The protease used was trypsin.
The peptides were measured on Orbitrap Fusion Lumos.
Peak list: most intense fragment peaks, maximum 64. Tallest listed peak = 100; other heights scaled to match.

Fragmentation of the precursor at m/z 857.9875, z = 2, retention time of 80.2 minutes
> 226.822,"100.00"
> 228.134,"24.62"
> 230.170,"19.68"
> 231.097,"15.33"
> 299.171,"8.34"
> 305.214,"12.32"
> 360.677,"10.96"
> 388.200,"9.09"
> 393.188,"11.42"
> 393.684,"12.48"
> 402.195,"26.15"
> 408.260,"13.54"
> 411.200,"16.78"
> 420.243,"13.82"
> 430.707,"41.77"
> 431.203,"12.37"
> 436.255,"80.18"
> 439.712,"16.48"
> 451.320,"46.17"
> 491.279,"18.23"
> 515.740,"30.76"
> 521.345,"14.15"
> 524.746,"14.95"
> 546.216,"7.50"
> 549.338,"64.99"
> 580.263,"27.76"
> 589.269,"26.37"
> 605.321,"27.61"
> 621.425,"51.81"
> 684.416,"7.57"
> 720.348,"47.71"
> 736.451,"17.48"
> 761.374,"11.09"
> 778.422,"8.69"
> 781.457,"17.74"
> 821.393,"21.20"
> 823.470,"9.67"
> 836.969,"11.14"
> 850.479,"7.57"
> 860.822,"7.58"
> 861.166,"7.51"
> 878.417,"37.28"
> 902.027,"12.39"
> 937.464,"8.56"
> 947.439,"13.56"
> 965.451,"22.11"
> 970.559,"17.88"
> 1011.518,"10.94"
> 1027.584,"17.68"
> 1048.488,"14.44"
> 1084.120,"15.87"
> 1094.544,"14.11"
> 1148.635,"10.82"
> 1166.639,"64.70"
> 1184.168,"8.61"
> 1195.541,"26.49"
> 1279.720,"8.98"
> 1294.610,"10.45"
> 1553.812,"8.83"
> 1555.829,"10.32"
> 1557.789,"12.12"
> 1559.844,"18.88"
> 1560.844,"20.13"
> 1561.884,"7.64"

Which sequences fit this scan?
[+304.2071]-MIPGFEDGIK[+304.2071]
Confidence: near certain

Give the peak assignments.
ion	m/z
b1	436.255
b2	549.338
y8	1166.639
y3	621.425
y1	451.320
y4	736.451
a2	521.345
b7	1094.544
a1	408.260
whole tag	305.214
y8-H2O	1148.635
y9	1279.720
b5	850.479
PGFED internal	546.216
Probable co-eluting peptide: [+304.2071]-DANDTGSTEVQVALLTAQINHLQGHFAEHK[+304.2071]K[+304.2071]/5 at m/z 857.87, with b2 491.279, b3 605.321, b4 720.348, b5 821.393, b6 878.417, b7 965.451, b9 1195.541, b10 1294.610